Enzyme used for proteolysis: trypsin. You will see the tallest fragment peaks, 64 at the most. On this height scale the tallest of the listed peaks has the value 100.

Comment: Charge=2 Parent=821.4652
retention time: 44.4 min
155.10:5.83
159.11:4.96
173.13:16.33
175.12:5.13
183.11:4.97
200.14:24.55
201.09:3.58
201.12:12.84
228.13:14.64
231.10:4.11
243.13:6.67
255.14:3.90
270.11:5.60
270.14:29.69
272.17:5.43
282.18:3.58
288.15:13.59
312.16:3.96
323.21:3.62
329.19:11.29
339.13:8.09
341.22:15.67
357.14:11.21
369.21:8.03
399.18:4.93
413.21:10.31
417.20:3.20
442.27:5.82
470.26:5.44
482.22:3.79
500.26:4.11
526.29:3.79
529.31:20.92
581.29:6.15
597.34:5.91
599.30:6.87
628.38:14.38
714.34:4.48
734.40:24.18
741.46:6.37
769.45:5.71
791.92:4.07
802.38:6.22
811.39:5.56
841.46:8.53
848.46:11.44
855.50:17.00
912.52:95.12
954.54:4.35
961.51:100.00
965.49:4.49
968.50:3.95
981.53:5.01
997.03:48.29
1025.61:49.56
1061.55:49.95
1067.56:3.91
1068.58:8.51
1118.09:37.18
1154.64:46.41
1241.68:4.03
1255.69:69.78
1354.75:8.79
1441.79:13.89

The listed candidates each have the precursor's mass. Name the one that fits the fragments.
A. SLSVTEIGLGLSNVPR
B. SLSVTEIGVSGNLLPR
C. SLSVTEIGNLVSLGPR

Option C, SLSVTEIGNLVSLGPR. Matches among the b and y ions: 11 for A, 11 for B and 16 for C.

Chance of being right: 0.99
Identified fragments: {"912.52": "y9+", "1255.69": "y12+", "1025.61": "y10+", "1154.64": "y11+", "270.14": "b3-H2O+", "200.14": "internal-NL-CO", "529.31": "y5+", "855.50": "y8+", "173.13": "a2+", "228.13": "internal-NL", "628.38": "y6+", "1441.79": "y14+", "288.15": "b3+", "201.12": "b2+", "329.19": "y3+", "1354.75": "y13+", "369.21": "b4-H2O+", "599.30": "b6-H2O+", "243.13": "internal-EI", "741.46": "y7+", "442.27": "y4+", "470.26": "b5-H2O+", "272.17": "y2+", "175.12": "y1+", "183.11": "b2-H2O+", "231.10": "internal-TE", "255.14": "y2-NH3+", "417.20": "internal-SVTE"}